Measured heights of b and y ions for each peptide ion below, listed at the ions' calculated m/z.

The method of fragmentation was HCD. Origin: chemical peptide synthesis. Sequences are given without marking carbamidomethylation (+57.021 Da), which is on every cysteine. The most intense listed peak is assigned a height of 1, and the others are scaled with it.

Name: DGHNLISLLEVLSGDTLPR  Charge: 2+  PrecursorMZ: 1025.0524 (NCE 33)
175.119 [0.08] = y1;
272.172 [0.18] = y2;
310.115 [0.41] = b3;
385.256 [0.10] = y3;
424.158 [0.86] = b4;
486.303 [0.43] = y4;
537.242 [1.00] = b5;
650.326 [0.41] = b6;
658.352 [0.11] = y6;
737.358 [0.12] = b7;
745.384 [0.20] = y7;
850.442 [0.15] = b8;
858.468 [0.26] = y8;
957.536 [0.28] = y9;
963.526 [0.08] = b9;
1086.579 [0.37] = y10;
1092.568 [0.09] = b10;
1191.637 [0.05] = b11;
1199.663 [0.41] = y11;
1312.747 [0.25] = y12;
1399.779 [0.90] = y13;
1512.863 [0.32] = y14;
1625.947 [0.05] = y15;
1739.990 [0.05] = y16

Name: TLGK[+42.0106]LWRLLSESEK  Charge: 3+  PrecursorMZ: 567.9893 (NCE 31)
147.113 [0.04] = y1;
215.139 [0.06] = b2;
276.155 [0.02] = y2;
363.187 [0.05] = y3;
481.269 [0.02] = y8++;
492.230 [0.01] = y4;
574.309 [0.06] = y9++;
579.262 [0.04] = y5;
630.851 [0.08] = y10++;
692.346 [0.01] = y6;
715.904 [0.04] = y11++;
744.414 [1.00] = y12++;
800.956 [0.09] = y13++;
805.430 [0.01] = y7;
1147.611 [0.01] = y9;
1260.695 [0.01] = y10

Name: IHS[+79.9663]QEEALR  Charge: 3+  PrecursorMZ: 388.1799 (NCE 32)
175.119 [0.66] = y1;
180.124 [0.02] = y3++;
251.150 [0.53] = b2;
288.203 [0.60] = y2;
359.240 [1.00] = y3;
418.149 [0.04] = b3;
488.283 [0.54] = y4;
546.207 [0.03] = b4;
617.325 [0.05] = y5;
675.250 [0.08] = b5

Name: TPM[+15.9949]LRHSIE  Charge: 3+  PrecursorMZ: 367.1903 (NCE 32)
148.060 [1.00] = y1;
199.108 [0.05] = b2;
261.145 [0.11] = y2;
308.168 [0.02] = b5++;
348.177 [0.04] = y3;
376.697 [0.20] = b6++;
420.213 [0.17] = b7++;
451.232 [0.06] = y7++;
476.755 [0.01] = b8++;
485.235 [0.06] = y4;
499.758 [0.39] = y8++;
615.328 [0.10] = b5;
641.337 [0.15] = y5;
752.387 [0.05] = b6;
754.421 [0.32] = y6;
839.419 [0.05] = b7;
901.456 [0.11] = y7

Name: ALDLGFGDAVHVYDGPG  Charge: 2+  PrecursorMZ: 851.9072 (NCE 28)
173.092 [0.41] = y2;
185.128 [0.25] = b2;
230.114 [0.24] = y3;
300.155 [1.00] = b3;
345.140 [0.06] = y4;
413.239 [0.05] = b4;
470.261 [0.11] = b5;
508.204 [0.05] = y5;
607.272 [0.03] = y6;
617.329 [0.06] = b6;
645.791 [0.02] = y13++;
702.333 [0.05] = y14++;
744.331 [0.22] = y7;
843.400 [0.10] = y8;
860.415 [0.02] = b9;
914.437 [0.12] = y9;
959.483 [0.02] = b10;
1029.464 [0.06] = y10;
1086.485 [0.38] = y11;
1096.542 [0.05] = b11;
1195.611 [0.07] = b12;
1233.553 [0.19] = y12;
1290.575 [0.45] = y13;
1358.674 [0.07] = b13;
1403.659 [0.07] = y14;
1473.701 [0.08] = b14;
1518.686 [0.08] = y15;
1530.722 [0.08] = b15